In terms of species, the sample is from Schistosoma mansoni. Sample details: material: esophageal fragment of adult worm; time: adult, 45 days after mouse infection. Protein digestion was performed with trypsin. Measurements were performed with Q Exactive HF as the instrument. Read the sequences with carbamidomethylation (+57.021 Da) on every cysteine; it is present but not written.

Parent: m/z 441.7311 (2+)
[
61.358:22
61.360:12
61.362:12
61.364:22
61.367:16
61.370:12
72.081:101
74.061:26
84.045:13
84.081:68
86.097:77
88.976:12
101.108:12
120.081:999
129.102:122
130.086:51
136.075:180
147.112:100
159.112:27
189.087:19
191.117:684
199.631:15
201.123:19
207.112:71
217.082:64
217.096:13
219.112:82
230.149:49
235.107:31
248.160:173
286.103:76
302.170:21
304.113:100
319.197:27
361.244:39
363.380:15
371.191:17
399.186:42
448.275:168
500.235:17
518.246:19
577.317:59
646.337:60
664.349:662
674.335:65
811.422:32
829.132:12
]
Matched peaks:
147.112 y1 +K
248.160 y2 +T
361.244 y3 +L
448.275 y4 +S
577.317 y5 +E
664.349 y6 +S
811.422 y7 +F
219.112 b2 +AF
129.102 y1-H2O
130.086 y1-NH3
230.149 y2-H2O
646.337 y6-H2O
191.117 a2
189.087 internal SE-CO
201.123 internal SL
207.112 internal FS-CO
217.082 internal SE
217.096 internal FS-H2O
235.107 internal FS
286.103 internal SES-H2O
302.170 internal SLT
304.113 internal SES
74.061 T immonium
84.045 E-H2O immonium
84.081 K-NH3 immonium
86.097 L/I immonium
101.108 K immonium
120.081 F immonium
Sequence: AFSESLTK
Match probability: 99%
Runners-up: n/a
Modifications: none
Molecular formula: C39H63N9O14
Intensity explained: 86%
Neutral mass: 881.448 Da
Order taken from the database: none